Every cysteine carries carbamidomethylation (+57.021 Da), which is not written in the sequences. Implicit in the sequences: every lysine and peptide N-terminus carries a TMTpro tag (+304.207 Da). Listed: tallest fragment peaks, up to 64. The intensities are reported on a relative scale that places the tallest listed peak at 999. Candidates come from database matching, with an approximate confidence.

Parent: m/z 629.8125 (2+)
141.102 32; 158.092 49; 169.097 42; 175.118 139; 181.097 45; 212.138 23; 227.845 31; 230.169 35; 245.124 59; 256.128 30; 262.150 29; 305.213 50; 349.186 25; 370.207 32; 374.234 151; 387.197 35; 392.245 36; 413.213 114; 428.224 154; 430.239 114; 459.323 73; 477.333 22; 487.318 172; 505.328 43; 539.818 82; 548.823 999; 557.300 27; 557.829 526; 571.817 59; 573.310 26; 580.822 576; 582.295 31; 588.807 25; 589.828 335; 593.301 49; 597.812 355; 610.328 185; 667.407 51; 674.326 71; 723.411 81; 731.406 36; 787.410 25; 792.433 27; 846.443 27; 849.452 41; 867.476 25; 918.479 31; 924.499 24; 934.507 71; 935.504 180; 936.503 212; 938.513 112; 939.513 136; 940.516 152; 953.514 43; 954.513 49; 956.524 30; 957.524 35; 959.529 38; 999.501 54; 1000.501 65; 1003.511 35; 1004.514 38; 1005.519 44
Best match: S[Phospho]IPM[Oxidation]PASR, 0.99
Theoretical neutral mass: 1257.6113 Da; Precursor mass error: -0.7 ppm; Explained intensity: 32%; From protein: Insulin receptor substrate 1 (IRS1, P35568); Taxon: Homo sapiens; Order not fixed by the main ion series: P3-M4, P5-A6
Interpreted peaks: 580.822 = prec-H3PO4²⁺ | 597.812 = prec-CH4SO²⁺ | 610.328 = y6-CH4SO | 487.318 = b2-H3PO4 | 175.118 = y1 | 430.239 = y4 | 413.213 = y4-NH3 | 723.411 = y7-CH4SO | 674.326 = y6 | 245.124 = y2-NH3 | 305.213 = cleaved tag | 158.092 = y1-NH3 | 731.406 = b4-H3PO4 | 256.128 = internal PAS | 262.150 = y2 | 557.300 = a2 | 787.410 = y7

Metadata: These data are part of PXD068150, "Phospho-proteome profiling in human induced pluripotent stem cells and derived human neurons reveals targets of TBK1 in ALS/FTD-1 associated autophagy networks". The sample comes from Homo sapiens. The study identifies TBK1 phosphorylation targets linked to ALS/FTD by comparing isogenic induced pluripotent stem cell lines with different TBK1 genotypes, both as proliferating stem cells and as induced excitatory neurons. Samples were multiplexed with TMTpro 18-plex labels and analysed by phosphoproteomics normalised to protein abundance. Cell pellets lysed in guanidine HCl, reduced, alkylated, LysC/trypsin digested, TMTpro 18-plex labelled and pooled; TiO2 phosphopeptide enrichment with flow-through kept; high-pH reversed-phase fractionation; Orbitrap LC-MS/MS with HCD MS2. Recorded for this sample: method: TMTpro 18-plex, Orbitrap HCD MS2. Protease for the digest: trypsin. The experiment used HCD for fragmentation.